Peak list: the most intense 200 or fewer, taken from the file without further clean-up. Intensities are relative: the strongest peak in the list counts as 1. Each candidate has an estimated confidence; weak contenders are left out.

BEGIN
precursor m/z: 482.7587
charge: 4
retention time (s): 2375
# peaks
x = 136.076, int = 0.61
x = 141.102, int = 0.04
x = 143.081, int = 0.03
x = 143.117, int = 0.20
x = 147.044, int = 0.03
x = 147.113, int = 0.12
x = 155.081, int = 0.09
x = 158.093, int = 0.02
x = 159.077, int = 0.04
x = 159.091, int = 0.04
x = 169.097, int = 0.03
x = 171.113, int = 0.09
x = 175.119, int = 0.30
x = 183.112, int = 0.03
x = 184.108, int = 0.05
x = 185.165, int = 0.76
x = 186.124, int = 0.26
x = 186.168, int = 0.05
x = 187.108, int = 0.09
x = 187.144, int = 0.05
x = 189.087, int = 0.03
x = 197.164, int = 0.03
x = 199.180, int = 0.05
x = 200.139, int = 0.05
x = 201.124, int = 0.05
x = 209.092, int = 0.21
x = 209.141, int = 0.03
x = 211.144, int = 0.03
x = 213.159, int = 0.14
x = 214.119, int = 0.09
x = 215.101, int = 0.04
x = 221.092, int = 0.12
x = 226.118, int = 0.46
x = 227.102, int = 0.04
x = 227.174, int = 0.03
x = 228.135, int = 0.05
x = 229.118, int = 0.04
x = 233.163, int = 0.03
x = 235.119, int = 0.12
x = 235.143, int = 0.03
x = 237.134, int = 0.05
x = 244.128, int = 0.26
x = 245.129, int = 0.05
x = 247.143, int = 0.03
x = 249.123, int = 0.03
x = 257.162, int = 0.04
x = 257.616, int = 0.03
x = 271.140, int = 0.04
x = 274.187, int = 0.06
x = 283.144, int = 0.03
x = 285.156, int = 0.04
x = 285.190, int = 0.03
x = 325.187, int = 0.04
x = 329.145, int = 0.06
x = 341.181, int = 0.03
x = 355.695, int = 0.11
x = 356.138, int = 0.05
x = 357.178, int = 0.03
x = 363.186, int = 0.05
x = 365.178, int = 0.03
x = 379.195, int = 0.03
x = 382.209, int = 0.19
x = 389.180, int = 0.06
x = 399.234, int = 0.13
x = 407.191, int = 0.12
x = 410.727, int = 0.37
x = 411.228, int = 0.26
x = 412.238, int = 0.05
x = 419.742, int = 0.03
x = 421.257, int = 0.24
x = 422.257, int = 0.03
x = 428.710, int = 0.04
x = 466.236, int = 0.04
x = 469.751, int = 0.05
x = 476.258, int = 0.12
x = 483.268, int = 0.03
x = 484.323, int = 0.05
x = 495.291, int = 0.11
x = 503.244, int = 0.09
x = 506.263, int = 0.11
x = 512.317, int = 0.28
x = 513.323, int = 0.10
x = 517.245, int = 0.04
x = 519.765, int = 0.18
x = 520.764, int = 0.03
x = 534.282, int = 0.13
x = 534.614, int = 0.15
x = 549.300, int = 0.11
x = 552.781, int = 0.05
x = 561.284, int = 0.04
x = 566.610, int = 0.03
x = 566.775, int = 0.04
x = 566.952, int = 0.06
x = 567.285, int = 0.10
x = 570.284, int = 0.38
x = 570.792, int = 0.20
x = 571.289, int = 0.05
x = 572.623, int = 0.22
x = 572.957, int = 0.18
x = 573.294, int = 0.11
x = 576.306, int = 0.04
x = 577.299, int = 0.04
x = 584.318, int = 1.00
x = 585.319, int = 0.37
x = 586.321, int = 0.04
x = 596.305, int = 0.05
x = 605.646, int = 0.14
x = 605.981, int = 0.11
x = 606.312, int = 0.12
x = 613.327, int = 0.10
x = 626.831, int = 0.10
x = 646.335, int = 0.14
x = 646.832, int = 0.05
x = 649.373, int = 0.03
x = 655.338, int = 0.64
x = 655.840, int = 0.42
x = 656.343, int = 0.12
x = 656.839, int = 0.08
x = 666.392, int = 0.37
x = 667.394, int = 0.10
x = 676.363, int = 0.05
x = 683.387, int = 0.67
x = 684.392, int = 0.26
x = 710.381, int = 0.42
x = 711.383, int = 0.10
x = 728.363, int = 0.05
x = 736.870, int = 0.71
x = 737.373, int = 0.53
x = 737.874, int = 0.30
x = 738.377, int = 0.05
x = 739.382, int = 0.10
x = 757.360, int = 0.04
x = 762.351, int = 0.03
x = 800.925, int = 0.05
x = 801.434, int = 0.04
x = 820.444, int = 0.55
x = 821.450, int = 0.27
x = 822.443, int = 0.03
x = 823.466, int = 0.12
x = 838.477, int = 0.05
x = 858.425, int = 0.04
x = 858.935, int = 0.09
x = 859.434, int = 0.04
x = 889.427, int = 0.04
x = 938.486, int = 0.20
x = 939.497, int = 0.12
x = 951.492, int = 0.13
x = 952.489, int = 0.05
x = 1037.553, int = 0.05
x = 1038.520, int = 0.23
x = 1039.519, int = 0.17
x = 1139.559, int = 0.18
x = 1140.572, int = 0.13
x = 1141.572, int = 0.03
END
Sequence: LVDKYGLTSMHVYFVR
Estimated probability: 99%
Lower-ranked matches: none close
Modified residues: none
Formula: C90H138N22O23S
Error: +1.6 ppm
Bonds covered: 15 of 15
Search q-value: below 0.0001
Protein: Uncharacterized protein (NEZAVI_LOCUS6971, A0A9P0H836)
Protein's organism: Nezara viridula
Observed mass: 1927.006 Da
Order not fixed by the main ion series: none
Marked peaks: 175.119: y(1), 274.187: y(2), 421.257: y(3), 584.318: y(4), 683.387: y(5), 820.444: y(6), 410.727: y(6)^2, 951.492: y(7), 1038.520: y(8), 519.765: y(8)^2, 1139.559: y(9), 570.284: y(9)^2, 626.831: y(10)^2, 655.338: y(11)^2, 736.870: y(12)^2, 800.925: y(13)^2, 534.282: y(13)^3, 858.425: y(14)^2, 572.623: y(14)^3, 605.646: y(15)^3, 213.159: b(2), 676.363: b(6), 158.093: y(1)-17, 257.162: y(2)-17, 567.285: y(4)-17, 561.284: y(9)-18^2, 646.335: y(11)-18^2, 728.363: y(12)-17^2, 185.165: a(2), 143.117: internal-GL-28, 171.113: internal-GL, 187.108: internal-VD-28, 189.087: internal-TS, 209.141: internal-HV-28, 215.101: internal-VD, 221.092: internal-YG, 237.134: internal-HV, 244.128: internal-DK, 247.143: internal-FV, 356.138: internal-SMH, 407.191: internal-DKY, 506.263: internal-VDKY, 136.076: imm Y, 186.168: a(2) 13C, 411.228: y(6)^2 13C, 422.257: y(3) 13C, 534.614: y(13)^3 13C, 572.957: y(14)^3 13C, 573.294: y(14)^3 13C2, 585.319: y(4) 13C, 586.321: y(4) 13C2, 605.981: y(15)^3 13C, 606.312: y(15)^3 13C2, 646.832: y(11)-18^2 13C, 655.840: y(11)^2 13C, 656.343: y(11)^2 13C2, 656.839: y(11)^2 13C3, 684.392: y(5) 13C, 737.373: y(12)^2 13C, 737.874: y(12)^2 13C2, 738.377: y(12)^2 13C3, 821.450: y(6) 13C, 952.489: y(7) 13C, 1039.519: y(8) 13C, 1140.572: y(9) 13C, 1141.572: y(9) 13C2
Another precursor seems to contribute: KGVNLPGINVDLPHISEK/4 at m/z 483.27, with 147.113: y(1), 186.124: b(2), 285.190: b(3), 363.186: y(3), 399.234: b(4), 512.317: b(5), 613.327: y(5), 666.392: b(7), 710.381: y(6), 823.466: y(7)

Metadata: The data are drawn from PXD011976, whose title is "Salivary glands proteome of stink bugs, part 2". Sample from Nezara viridula. The sample: material: salivary glands; sex and stage: mature female; extract: soluble protein extract, trypsin digest. Digestion protease: trypsin. The data come from Q Exactive Plus.